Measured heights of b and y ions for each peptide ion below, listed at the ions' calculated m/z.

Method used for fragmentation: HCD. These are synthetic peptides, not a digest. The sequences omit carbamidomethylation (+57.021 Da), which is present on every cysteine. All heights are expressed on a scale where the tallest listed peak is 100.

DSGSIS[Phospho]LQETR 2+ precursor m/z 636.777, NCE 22
<175.119, 10.0> y1
<203.066, 19.0> b2
<276.167, 26.0> y2
<347.120, 36.0> b4
<405.209, 41.0> y3
<460.204, 12.0> b5
<463.721, 12.0> y7^2
<533.268, 46.0> y4
<535.748, 53.0> y9^2
<813.350, 100.0> y6
<926.434, 31.0> y7
<1013.466, 16.0> y8
<1070.488, 17.0> y9

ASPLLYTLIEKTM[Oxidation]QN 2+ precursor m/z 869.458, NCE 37
<133.061, 10.5> y1
<159.076, 10.5> b2
<256.129, 65.8> b3
<261.119, 38.2> y2
<369.213, 100.0> b4
<408.155, 31.6> y3
<482.297, 46.0> b5
<509.202, 23.7> y4
<637.297, 76.3> y5
<645.361, 14.5> b6
<746.408, 7.9> b7
<766.340, 52.6> y6
<879.424, 43.4> y7
<992.508, 25.0> y8
<1093.556, 29.0> y9
<1256.619, 15.8> y10
<1369.703, 6.6> y11

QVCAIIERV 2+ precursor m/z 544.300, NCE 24
<118.086, 6.0> y1
<228.134, 35.0> b2
<274.187, 9.0> y2
<388.165, 6.0> b3
<403.230, 27.0> y3
<430.737, 24.0> y7^2
<459.202, 6.0> b4
<480.271, 4.0> y8^2
<516.314, 89.0> y4
<572.286, 4.0> b5
<629.398, 54.0> y5
<685.370, 2.0> b6
<700.435, 52.0> y6
<860.466, 100.0> y7
<959.534, 6.0> y8

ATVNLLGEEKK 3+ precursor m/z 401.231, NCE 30
<138.108, 1.0> y2^2
<147.113, 7.0> y1
<173.092, 26.0> b2
<275.208, 24.0> y2
<295.661, 3.0> y5^2
<352.203, 3.0> y6^2
<386.203, 7.0> b4
<404.250, 12.0> y3
<408.745, 5.0> y7^2
<465.766, 17.0> y8^2
<499.287, 7.0> b5
<515.301, 16.0> y9^2
<533.293, 5.0> y4
<565.824, 7.0> y10^2
<590.314, 100.0> y5
<703.398, 67.0> y6
<816.483, 29.0> y7
<930.525, 39.0> y8

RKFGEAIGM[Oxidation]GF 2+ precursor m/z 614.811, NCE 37
<166.086, 73.0> y1
<223.108, 62.0> y2
<285.203, 8.0> b2
<345.190, 15.0> b6^2
<370.143, 19.0> y3
<401.732, 6.0> b7^2
<427.165, 5.0> y4
<430.243, 5.0> b8^2
<432.272, 6.0> b3
<489.293, 7.0> b4
<618.336, 63.0> b5
<689.373, 100.0> b6
<802.457, 66.0> b7
<859.478, 86.0> b8
<1006.514, 6.0> b9

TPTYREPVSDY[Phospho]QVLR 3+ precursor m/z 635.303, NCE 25
<175.119, 5.6> y1
<199.108, 15.7> b2
<288.203, 3.4> y2
<300.155, 2.2> b3
<374.685, 3.4> b6^2
<387.271, 2.2> y3
<423.211, 6.7> b7^2
<437.197, 3.4> y6^2
<472.745, 13.5> b8^2
<480.713, 24.7> y7^2
<515.330, 4.5> y4
<516.261, 3.4> b9^2
<573.775, 3.4> b10^2
<578.774, 4.5> y9^2
<643.295, 1.1> y10^2
<721.345, 9.0> y11^2
<748.362, 5.6> b6
<758.360, 7.9> y5
<759.319, 3.4> b12^2
<802.877, 28.1> y12^2
<808.853, 2.2> b13^2
<853.401, 100.0> y13^2
<873.387, 7.9> y6
<901.927, 21.3> y14^2
<944.484, 10.1> b8
<960.419, 28.1> y7
<1059.487, 1.1> y8
<1156.540, 3.4> y9

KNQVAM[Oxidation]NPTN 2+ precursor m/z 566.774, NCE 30
<133.061, 33.0> y1
<234.108, 9.0> y2
<243.145, 9.0> b2
<331.161, 72.0> y3
<401.697, 16.0> b7^2
<445.204, 21.0> y4
<450.224, 10.0> b8^2
<470.272, 40.0> b4
<500.748, 25.0> b9^2
<541.309, 20.0> b5
<663.277, 21.0> y6
<688.345, 21.0> b6
<802.388, 100.0> b7
<1000.488, 21.0> b9